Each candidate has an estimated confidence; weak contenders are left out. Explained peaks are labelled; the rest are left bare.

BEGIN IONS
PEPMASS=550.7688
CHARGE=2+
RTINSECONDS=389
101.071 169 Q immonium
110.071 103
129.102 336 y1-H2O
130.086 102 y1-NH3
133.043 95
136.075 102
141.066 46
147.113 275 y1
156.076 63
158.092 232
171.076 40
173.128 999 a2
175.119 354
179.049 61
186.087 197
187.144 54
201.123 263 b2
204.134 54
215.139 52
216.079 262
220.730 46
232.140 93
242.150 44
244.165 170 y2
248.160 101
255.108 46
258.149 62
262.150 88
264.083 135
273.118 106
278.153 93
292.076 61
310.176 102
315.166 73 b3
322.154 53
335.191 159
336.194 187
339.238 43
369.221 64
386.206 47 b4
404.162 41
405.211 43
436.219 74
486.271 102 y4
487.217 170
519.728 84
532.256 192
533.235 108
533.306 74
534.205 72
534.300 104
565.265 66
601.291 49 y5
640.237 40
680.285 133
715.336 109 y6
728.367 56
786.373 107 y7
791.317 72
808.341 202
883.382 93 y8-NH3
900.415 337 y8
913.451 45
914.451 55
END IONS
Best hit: TVNANDNQPK, 99%
Theoretical neutral mass: 1099.5258 Da
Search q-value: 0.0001
Observed mass: 1099.523 Da

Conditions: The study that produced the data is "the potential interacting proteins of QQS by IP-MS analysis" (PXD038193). The sample originates from Arabidopsis thaliana. The study looks for proteins that interact with QQS in Arabidopsis anthers at flower stages 12-15. Anthers from plants overexpressing tagged QQS (35S:QQS-Flag or 35S:QQS-GFP) and from wild type were immunoprecipitated with anti-FLAG or anti-GFP and analysed by MS. Wild type serves as the background control for each tag. Sample conditions: material: anthers; time: flower stage 12-15; genotype: QQS overexpression (35S:QQS-GFP); extract: anti-GFP immunoprecipitation. Protein cleavage by trypsin. Spectra were recorded on LTQ using HCD fragmentation.